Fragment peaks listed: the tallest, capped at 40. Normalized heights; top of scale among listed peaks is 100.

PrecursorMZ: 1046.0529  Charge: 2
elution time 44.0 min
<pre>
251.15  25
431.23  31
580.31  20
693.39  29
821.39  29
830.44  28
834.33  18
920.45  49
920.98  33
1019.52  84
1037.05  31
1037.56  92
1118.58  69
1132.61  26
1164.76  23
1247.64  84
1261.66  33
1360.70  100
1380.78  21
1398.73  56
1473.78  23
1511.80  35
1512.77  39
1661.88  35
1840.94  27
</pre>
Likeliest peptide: HLSELLHEVVFQLDAQGR (confidence 90%)
Theoretical neutral mass: 2090.0909 Da | Backbone bonds with an ion: 6 of 17 | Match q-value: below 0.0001 | Precursor neutral mass: 2090.091 Da | Order not shown by the fragments: H1-L2, S3-L5, V9-D14, A15-R18
Assigned peaks:
precursor-NH3^2 1037.56
y12 1398.73
y13 1511.80
y16^2 920.98
y11 1261.66
y4 431.23
precursor-H2O^2 1037.05
b6 693.39
b7 830.44
y16 1840.94
y10 1132.61
b2 251.15
b5 580.31

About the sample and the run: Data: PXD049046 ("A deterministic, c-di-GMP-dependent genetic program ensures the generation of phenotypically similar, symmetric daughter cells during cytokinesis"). The specimen is from Myxococcus xanthus. Recorded for this sample: material: cells; treatment: biotin 100 µM and cephalexin 35 µg/ml; time: 4 h; medium: 1% CTT liquid medium; extract: streptavidin enrichment of biotinylated proteins, on-bead tryptic digest. Digestion protease: trypsin. Tandem mass spectra were obtained on Orbitrap Exploris 480 by means of HCD fragmentation.